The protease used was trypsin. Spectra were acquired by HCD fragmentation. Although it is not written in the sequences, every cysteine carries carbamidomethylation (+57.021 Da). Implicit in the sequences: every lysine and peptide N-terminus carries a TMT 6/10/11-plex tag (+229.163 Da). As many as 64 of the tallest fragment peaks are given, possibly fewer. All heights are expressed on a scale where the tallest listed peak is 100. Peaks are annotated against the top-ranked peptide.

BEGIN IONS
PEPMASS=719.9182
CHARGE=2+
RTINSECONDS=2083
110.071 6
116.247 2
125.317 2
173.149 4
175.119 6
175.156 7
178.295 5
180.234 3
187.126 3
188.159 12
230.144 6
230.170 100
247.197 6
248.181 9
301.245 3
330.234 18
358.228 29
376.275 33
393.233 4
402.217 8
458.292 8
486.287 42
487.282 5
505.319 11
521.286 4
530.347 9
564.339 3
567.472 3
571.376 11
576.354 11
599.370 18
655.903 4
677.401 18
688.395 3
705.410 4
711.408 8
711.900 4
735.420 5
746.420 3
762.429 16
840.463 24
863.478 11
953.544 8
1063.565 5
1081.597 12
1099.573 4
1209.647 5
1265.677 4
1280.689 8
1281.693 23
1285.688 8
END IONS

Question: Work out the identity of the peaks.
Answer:
376.28: y(1)+ +K
505.32: y(2)+ +E
576.35: y(3)+ +A
677.40: y(4)+ +T
840.46: y(5)+ +Y
953.54: y(6)+ +I
1081.60: y(7)+ +Q
358.23: b(1)+ +Q
486.29: b(2)+ +Q
599.37: b(3)+ +I
762.43: b(4)+ +Y
863.48: b(5)+ +T
1063.57: b(7)+ +AE
330.23: a(1)+
458.29: a(2)+
571.38: a(3)+
711.41: prec-NH3++
230.17: cleaved tag

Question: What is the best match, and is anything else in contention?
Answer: QQIYTAEK
Assignment confidence: 99%

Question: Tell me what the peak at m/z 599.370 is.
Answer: The m/z 599.370 peak is b(3)+, meaning the first 3 residues (QQI), charge 1+.

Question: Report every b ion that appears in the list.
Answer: b1, b2, b3, b4, b5 and b7.